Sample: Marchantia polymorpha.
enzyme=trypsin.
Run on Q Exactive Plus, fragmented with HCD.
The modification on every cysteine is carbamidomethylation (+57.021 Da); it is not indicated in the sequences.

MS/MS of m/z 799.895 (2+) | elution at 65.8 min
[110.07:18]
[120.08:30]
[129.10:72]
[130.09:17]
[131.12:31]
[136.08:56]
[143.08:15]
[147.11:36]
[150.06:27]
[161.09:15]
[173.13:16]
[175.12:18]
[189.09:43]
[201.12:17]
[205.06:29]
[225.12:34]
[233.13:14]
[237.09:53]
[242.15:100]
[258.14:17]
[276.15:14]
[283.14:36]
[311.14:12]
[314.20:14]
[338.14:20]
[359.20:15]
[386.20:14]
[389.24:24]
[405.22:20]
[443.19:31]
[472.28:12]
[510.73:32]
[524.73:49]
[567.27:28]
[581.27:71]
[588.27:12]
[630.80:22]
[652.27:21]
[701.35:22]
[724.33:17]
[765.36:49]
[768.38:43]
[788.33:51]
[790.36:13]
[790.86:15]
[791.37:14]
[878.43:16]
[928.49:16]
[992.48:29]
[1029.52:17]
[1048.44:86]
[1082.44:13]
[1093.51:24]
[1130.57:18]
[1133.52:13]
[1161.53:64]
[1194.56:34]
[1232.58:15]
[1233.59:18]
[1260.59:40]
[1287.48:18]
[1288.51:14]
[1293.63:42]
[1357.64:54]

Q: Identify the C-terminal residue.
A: Arginine [R].

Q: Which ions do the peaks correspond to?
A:
- 175.12: y1 +R
- 652.27: y5
- 765.36: y6 +I
- 878.43: y7 +I
- 992.48: y8 +N
- 1093.51: y9 +T
- 1194.56: y10 +T
- 1357.64: y11 +Y
- 242.15: b2 +LQ
- 405.22: b3 +Y
- 588.27: y5-64
- 701.35: y6-64
- 1029.52: y9-64
- 1130.57: y10-64
- 1293.63: y11-64
- 225.12: b2-17
- 1260.59: b11-17
- 791.37: precursor-17(2+)
- 136.08: immonium Y

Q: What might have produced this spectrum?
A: LQYTTNIINESM(ox)R [confident]

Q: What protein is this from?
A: Cytochrome P450 (Mp_4g11500, A0AAF6B8U3), residues 458 to 470 (shared; other genes: 1).

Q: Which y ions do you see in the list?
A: y1, y5, y6, y7, y8, y9, y10 and y11.

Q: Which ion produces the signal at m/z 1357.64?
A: m/z 1357.64 is y11: the last 11 residues (YTTNIINESMR), charge 1+.